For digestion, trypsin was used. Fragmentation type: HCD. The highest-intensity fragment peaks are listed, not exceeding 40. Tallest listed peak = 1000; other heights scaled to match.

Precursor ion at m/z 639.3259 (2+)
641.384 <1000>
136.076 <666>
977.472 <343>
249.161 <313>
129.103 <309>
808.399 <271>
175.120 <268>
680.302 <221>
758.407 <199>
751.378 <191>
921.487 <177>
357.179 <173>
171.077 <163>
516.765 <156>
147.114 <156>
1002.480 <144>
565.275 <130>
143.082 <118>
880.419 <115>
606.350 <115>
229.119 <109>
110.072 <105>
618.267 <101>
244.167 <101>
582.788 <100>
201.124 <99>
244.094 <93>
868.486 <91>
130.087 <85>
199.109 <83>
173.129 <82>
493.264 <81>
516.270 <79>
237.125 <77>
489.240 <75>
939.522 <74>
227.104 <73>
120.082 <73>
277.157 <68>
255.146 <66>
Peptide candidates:
  LDQLKDEFNR: leaning, 70%
  LDQIKDEFNR: doubtful, 30%
Neutral mass: 1276.637 Da
Fragment ions, assuming the first: 120.082 imm(F) | 175.120 y1 | 201.124 a2 | 229.119 b2 | 357.179 b3 | 516.270 y8-H2O^2+ | 516.765 y8-NH3^2+ | 565.275 y4 | 582.788 y9^2+ | 680.302 y5 | 808.399 y6 | 921.487 y7